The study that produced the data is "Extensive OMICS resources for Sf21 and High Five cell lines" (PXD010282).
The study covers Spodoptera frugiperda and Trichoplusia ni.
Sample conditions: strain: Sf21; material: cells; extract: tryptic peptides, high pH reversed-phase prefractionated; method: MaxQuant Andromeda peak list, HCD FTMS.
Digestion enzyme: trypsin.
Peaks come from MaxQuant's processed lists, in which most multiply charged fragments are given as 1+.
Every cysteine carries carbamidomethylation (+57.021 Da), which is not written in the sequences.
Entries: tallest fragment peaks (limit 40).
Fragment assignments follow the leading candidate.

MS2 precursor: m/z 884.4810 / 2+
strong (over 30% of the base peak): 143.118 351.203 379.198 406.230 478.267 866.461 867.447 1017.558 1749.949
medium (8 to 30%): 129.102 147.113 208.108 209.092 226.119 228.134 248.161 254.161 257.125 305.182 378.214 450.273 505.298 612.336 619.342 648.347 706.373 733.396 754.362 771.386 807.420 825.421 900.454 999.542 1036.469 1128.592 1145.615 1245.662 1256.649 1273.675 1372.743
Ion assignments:
* 129.102 = y1-18
* 147.113 = y1
* 208.108 = b2-18
* 209.092 = b2-17
* 226.119 = b2
* 228.134 = internal VQ
* 248.161 = y2
* 257.125 = internal QQ
* 305.182 = y3
* 378.214 = b4-18
* 379.198 = b4-17
* 406.230 = y4
* 478.267 = b5-17
* 505.298 = y5
* 612.336 = internal PLTSNV
* 619.342 = y6
* 706.373 = y7
* 733.396 = b7-18
* 807.420 = y8
* 999.542 = y10-18
* 1017.558 = y10
* 1128.592 = y11-17
* 1145.615 = y11
* 1245.662 = b12-18
* 1256.649 = y12-17
* 1273.675 = y12
* 1372.743 = y13
Top candidate: QPGLVQQPLTSNVTGTK, 0.99
Calculated monoisotopic mass: 1766.9527 Da
Error: -2.9 ppm
Bond coverage: 13 of 16
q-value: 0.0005
Observed mass: 1766.947 Da
Order taken from the database: Q1-P2, G3-L4, P8-L9